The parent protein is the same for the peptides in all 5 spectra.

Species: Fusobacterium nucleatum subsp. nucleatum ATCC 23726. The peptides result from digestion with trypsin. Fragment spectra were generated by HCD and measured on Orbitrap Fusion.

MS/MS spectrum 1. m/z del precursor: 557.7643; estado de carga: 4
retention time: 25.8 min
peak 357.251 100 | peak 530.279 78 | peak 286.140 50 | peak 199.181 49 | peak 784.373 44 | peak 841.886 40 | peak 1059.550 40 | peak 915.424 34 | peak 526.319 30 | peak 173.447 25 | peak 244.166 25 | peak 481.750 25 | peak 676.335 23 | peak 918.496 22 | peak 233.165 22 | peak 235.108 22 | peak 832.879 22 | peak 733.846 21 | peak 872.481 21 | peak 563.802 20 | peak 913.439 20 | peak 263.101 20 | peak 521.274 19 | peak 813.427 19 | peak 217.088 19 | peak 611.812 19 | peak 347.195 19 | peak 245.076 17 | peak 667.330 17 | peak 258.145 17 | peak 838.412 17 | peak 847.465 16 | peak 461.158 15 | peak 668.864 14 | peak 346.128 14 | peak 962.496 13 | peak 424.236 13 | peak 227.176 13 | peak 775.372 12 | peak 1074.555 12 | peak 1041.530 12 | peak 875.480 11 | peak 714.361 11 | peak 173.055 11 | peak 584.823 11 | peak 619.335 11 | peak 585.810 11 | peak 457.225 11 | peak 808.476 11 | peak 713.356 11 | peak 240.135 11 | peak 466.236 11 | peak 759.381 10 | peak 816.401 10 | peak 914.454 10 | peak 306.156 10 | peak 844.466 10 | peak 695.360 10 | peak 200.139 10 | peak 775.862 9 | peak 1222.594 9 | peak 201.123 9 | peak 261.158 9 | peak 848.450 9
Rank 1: GDIIFDTDEYPN[Deamidated]RKTDAEK (98%)
Interpreted peaks:
peak 357.251 100 ? | peak 530.279 78 y9^2 | peak 286.140 50 b3 | peak 199.181 49 II-28 internal | peak 784.373 44 y13^2 | peak 841.886 40 y14^2 | peak 1059.550 40 y9 | peak 915.424 34 y15^2 | peak 526.319 30 ? | peak 173.447 25 ? | peak 244.166 25 ? | peak 481.750 25 y8^2 | peak 676.335 23 y11^2 | peak 918.496 22 ? | peak 233.165 22 ? | peak 235.108 22 ? | peak 832.879 22 y14-18^2 | peak 733.846 21 y12^2 | peak 872.481 21 ? | peak 563.802 20 ? | peak 913.439 20 ? | peak 263.101 20 ? | peak 521.274 19 y9-18^2 | peak 813.427 19 ? | peak 217.088 19 ? | peak 611.812 19 y10^2 | peak 347.195 19 y3 | peak 245.076 17 DE internal | peak 667.330 17 y11-18^2 | peak 258.145 17 a3 | peak 838.412 17 ? | peak 847.465 16 y7 | peak 461.158 15 ? | peak 668.864 14 ? | peak 346.128 14 TDE internal | peak 962.496 13 y8 | peak 424.236 13 y7^2 | peak 227.176 13 II internal | peak 775.372 12 y13-18^2 | peak 1074.555 12 ? | peak 1041.530 12 y9-18 | peak 875.480 11 ? | peak 714.361 11 ? | peak 173.055 11 b2 | peak 584.823 11 ? | peak 619.335 11 ? | peak 585.810 11 ? | peak 457.225 11 ? | peak 808.476 11 ? | peak 713.356 11 ? | peak 240.135 11 ? | peak 466.236 11 ? | peak 759.381 10 ? | peak 816.401 10 ? | peak 914.454 10 ? | peak 306.156 10 ? | peak 844.466 10 ? | peak 695.360 10 ? | peak 200.139 10 ? | peak 775.862 9 y13-17^2 | peak 1222.594 9 y10 | peak 201.123 9 ? | peak 261.158 9 ? | peak 848.450 9 ?

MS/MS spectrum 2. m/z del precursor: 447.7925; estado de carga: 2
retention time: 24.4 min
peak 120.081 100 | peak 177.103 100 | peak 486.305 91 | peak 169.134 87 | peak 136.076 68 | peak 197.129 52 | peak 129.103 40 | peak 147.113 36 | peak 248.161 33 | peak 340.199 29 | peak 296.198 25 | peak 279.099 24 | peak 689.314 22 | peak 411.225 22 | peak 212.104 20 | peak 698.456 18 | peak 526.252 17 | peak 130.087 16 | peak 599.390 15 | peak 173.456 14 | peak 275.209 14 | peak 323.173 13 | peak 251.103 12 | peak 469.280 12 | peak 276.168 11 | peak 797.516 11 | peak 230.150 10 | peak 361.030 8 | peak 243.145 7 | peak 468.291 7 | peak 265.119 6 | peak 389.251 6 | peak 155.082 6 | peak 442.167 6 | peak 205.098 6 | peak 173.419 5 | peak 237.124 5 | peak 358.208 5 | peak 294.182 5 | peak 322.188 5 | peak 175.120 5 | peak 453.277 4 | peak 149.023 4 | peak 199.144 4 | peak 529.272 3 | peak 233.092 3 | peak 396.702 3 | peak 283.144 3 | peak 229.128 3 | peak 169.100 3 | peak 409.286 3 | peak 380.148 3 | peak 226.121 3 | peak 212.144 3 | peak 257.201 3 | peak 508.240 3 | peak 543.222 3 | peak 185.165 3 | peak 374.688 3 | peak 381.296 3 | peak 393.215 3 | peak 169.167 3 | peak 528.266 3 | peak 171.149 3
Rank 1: PVVIPNKK (99%)
Interpreted peaks:
peak 120.081 100 ? | peak 177.103 100 ? | peak 486.305 91 y4 | peak 169.134 87 a2 | peak 136.076 68 ? | peak 197.129 52 b2 | peak 129.103 40 y1-18 | peak 147.113 36 y1 | peak 248.161 33 ? | peak 340.199 29 PNK internal | peak 296.198 25 b3 | peak 279.099 24 ? | peak 689.314 22 ? | peak 411.225 22 ? | peak 212.104 20 ? | peak 698.456 18 y6 | peak 526.252 17 ? | peak 130.087 16 y1-17 | peak 599.390 15 y5 | peak 173.456 14 ? | peak 275.209 14 y2 | peak 323.173 13 ? | peak 251.103 12 ? | peak 469.280 12 y4-17 | peak 276.168 11 ? | peak 797.516 11 ? | peak 230.150 10 ? | peak 361.030 8 ? | peak 243.145 7 ? | peak 468.291 7 y4-18 | peak 265.119 6 ? | peak 389.251 6 y3 | peak 155.082 6 ? | peak 442.167 6 ? | peak 205.098 6 ? | peak 173.419 5 ? | peak 237.124 5 ? | peak 358.208 5 ? | peak 294.182 5 ? | peak 322.188 5 ? | peak 175.120 5 ? | peak 453.277 4 ? | peak 149.023 4 ? | peak 199.144 4 ? | peak 529.272 3 ? | peak 233.092 3 ? | peak 396.702 3 ? | peak 283.144 3 ? | peak 229.128 3 ? | peak 169.100 3 ? | peak 409.286 3 b4 | peak 380.148 3 ? | peak 226.121 3 ? | peak 212.144 3 ? | peak 257.201 3 ? | peak 508.240 3 ? | peak 543.222 3 ? | peak 185.165 3 ? | peak 374.688 3 ? | peak 381.296 3 ? | peak 393.215 3 ? | peak 169.167 3 ? | peak 528.266 3 ? | peak 171.149 3 ?

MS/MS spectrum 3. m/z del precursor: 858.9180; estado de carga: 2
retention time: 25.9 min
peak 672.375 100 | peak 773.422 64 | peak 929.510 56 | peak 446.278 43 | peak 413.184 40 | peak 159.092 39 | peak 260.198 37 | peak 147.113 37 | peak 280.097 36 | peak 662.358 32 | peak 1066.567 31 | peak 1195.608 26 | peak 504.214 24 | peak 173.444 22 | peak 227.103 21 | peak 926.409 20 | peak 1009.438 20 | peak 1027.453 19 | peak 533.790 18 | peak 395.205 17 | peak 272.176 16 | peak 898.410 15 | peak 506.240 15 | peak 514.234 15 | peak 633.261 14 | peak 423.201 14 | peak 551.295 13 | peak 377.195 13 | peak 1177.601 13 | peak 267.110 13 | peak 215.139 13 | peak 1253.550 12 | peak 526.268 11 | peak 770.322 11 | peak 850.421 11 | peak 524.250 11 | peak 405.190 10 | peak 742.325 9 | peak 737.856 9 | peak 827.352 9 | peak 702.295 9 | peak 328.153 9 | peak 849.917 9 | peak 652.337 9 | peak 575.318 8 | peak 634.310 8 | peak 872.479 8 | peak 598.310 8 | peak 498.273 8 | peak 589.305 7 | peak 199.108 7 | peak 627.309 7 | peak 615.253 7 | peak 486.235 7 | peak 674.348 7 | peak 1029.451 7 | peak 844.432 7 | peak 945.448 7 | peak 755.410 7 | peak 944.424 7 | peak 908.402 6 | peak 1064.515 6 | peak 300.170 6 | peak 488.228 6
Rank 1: ELC[Trioxidation]KEHGVTPEWIK (90%)
Interpreted peaks:
peak 672.375 100 y5 | peak 773.422 64 y6 | peak 929.510 56 y8 | peak 446.278 43 y3 | peak 413.184 40 PEW internal | peak 159.092 39 imm W | peak 260.198 37 y2 | peak 147.113 37 y1 | peak 280.097 36 C[Trioxidation]K internal | peak 662.358 32 y11^2 | peak 1066.567 31 y9 | peak 1195.608 26 y10 | peak 504.214 24 b4-18 | peak 173.444 22 ? | peak 227.103 21 PE internal | peak 926.409 20 b8-18 | peak 1009.438 20 ? | peak 1027.453 19 b9-18 | peak 533.790 18 y9^2 | peak 395.205 17 KEH internal | peak 272.176 16 WI-28 internal | peak 898.410 15 ? | peak 506.240 15 ? | peak 514.234 15 b9-18^2 | peak 633.261 14 b5-18 | peak 423.201 14 EHGV internal | peak 551.295 13 ? | peak 377.195 13 KEH-18 internal | peak 1177.601 13 y10-18 | peak 267.110 13 EH internal | peak 215.139 13 a2 | peak 1253.550 12 b11-18 | peak 526.268 11 PEWI internal | peak 770.322 11 b6-18 | peak 850.421 11 precursor-18^2 isotope | peak 524.250 11 ? | peak 405.190 10 ? | peak 742.325 9 ? | peak 737.856 9 y12^2 | peak 827.352 9 ? | peak 702.295 9 ? | peak 328.153 9 TPE internal | peak 849.917 9 precursor-18^2 | peak 652.337 9 ? | peak 575.318 8 y4 | peak 634.310 8 ? | peak 872.479 8 y7 | peak 598.310 8 y10^2 | peak 498.273 8 ? | peak 589.305 7 y10-18^2 | peak 199.108 7 TP internal | peak 627.309 7 ? | peak 615.253 7 ? | peak 486.235 7 ? | peak 674.348 7 ? | peak 1029.451 7 ? | peak 844.432 7 ? | peak 945.448 7 ? | peak 755.410 7 y6-18 | peak 944.424 7 b8 | peak 908.402 6 ? | peak 1064.515 6 ? | peak 300.170 6 WI internal | peak 488.228 6 ?

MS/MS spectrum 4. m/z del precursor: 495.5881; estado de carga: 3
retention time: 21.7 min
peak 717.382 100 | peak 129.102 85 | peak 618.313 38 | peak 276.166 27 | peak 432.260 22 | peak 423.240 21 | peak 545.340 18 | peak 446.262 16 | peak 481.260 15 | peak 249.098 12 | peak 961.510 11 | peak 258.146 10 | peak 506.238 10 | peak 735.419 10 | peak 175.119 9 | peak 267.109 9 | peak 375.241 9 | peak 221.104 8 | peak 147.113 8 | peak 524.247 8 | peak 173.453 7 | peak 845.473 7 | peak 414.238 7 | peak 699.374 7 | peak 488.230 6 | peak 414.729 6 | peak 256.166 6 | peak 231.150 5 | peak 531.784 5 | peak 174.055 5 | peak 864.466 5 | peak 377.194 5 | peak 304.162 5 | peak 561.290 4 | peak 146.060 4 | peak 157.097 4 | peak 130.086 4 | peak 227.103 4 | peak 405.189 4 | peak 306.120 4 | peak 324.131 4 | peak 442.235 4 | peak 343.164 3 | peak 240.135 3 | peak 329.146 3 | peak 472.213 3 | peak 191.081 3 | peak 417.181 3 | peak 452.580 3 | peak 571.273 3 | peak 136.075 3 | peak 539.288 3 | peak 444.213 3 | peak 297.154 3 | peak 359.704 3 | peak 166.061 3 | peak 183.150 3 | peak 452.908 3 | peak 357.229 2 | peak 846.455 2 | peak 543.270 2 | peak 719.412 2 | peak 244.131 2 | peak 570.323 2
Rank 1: EHGVTPEW[Trp->Kynurenin]IKER (90%)
Interpreted peaks:
peak 717.382 100 ? | peak 129.102 85 ? | peak 618.313 38 ? | peak 276.166 27 ? | peak 432.260 22 y3 | peak 423.240 21 ? | peak 545.340 18 y4 | peak 446.262 16 ? | peak 481.260 15 y7^2 | peak 249.098 12 b2-18 | peak 961.510 11 y7 | peak 258.146 10 GVT internal | peak 506.238 10 b5-18 | peak 735.419 10 y5 | peak 175.119 9 y1 | peak 267.109 9 b2 | peak 375.241 9 ? | peak 221.104 8 ? | peak 147.113 8 ? | peak 524.247 8 b5 | peak 173.453 7 ? | peak 845.473 7 ? | peak 414.238 7 ? | peak 699.374 7 ? | peak 488.230 6 ? | peak 414.729 6 ? | peak 256.166 6 ? | peak 231.150 5 ? | peak 531.784 5 y8^2 | peak 174.055 5 ? | peak 864.466 5 y6 | peak 377.194 5 ? | peak 304.162 5 y2 | peak 561.290 4 ? | peak 146.060 4 ? | peak 157.097 4 ? | peak 130.086 4 ? | peak 227.103 4 ? | peak 405.189 4 b4-18 | peak 306.120 4 b3-18 | peak 324.131 4 b3 | peak 442.235 4 ? | peak 343.164 3 ? | peak 240.135 3 GVT-18 internal | peak 329.146 3 ? | peak 472.213 3 ? | peak 191.081 3 ? | peak 417.181 3 PEW[Trp->Kynurenin] internal | peak 452.580 3 ? | peak 571.273 3 ? | peak 136.075 3 ? | peak 539.288 3 ? | peak 444.213 3 ? | peak 297.154 3 ? | peak 359.704 3 ? | peak 166.061 3 ? | peak 183.150 3 ? | peak 452.908 3 ? | peak 357.229 2 ? | peak 846.455 2 y6-18 | peak 543.270 2 ? | peak 719.412 2 ? | peak 244.131 2 ? | peak 570.323 2 ?

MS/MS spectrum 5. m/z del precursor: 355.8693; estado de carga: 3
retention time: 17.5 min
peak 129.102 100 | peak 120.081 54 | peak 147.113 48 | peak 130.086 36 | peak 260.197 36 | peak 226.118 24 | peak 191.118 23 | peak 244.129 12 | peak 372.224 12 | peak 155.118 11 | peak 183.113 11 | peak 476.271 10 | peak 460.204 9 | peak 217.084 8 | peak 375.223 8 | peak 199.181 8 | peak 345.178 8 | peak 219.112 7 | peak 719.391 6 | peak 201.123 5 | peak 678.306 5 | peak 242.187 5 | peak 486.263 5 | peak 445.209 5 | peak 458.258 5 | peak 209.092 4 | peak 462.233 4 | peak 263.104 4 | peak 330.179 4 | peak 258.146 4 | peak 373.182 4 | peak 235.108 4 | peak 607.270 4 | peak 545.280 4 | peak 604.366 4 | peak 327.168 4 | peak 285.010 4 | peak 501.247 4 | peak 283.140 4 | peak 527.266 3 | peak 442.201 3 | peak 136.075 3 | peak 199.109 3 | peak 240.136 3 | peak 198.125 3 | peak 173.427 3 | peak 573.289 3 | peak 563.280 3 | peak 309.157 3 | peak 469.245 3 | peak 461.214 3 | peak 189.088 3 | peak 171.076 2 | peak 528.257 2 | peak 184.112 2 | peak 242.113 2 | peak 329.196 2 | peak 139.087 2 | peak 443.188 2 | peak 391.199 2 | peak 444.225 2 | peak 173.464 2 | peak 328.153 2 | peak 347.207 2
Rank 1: KAFN[Deamidated]KTDLK (99%)
Interpreted peaks:
peak 129.102 100 y1-18 | peak 120.081 54 imm F | peak 147.113 48 y1 | peak 130.086 36 y1-17 | peak 260.197 36 y2 | peak 226.118 24 ? | peak 191.118 23 AF-28 internal | peak 244.129 12 N[Deamidated]K internal | peak 372.224 12 ? | peak 155.118 11 ? | peak 183.113 11 b2-17 | peak 476.271 10 y4 | peak 460.204 9 N[Deamidated]KTD internal | peak 217.084 8 ? | peak 375.223 8 y3 | peak 199.181 8 ? | peak 345.178 8 N[Deamidated]KT internal | peak 219.112 7 AF internal | peak 719.391 6 y6 | peak 201.123 5 ? | peak 678.306 5 ? | peak 242.187 5 y2-18 | peak 486.263 5 ? | peak 445.209 5 b4-17 | peak 458.258 5 y4-18 | peak 209.092 4 ? | peak 462.233 4 b4 | peak 263.104 4 FN[Deamidated] internal | peak 330.179 4 b3-17 | peak 258.146 4 ? | peak 373.182 4 ? | peak 235.108 4 FN[Deamidated]-28 internal | peak 607.270 4 ? | peak 545.280 4 ? | peak 604.366 4 y5 | peak 327.168 4 N[Deamidated]KT-18 internal | peak 285.010 4 ? | peak 501.247 4 ? | peak 283.140 4 ? | peak 527.266 3 ? | peak 442.201 3 ? | peak 136.075 3 ? | peak 199.109 3 ? | peak 240.136 3 ? | peak 198.125 3 ? | peak 173.427 3 ? | peak 573.289 3 ? | peak 563.280 3 ? | peak 309.157 3 ? | peak 469.245 3 ? | peak 461.214 3 ? | peak 189.088 3 ? | peak 171.076 2 ? | peak 528.257 2 ? | peak 184.112 2 ? | peak 242.113 2 ? | peak 329.196 2 b3-18 | peak 139.087 2 ? | peak 443.188 2 ? | peak 391.199 2 FN[Deamidated]K internal | peak 444.225 2 b4-18 | peak 173.464 2 ? | peak 328.153 2 ? | peak 347.207 2 b3

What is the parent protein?
Acetyl-CoA C-acetyltransferase (atoB, D5RE94).

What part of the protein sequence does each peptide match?
PVVIPNKK (202-209), GDIIFDTDEYPNRKTDAEK (210-228), KAFNKTDLK (299-307), ELCKEHGVTPEWIK (330-343), EHGVTPEWIKER (334-345).

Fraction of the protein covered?
13%, that is 52 of 402 residues.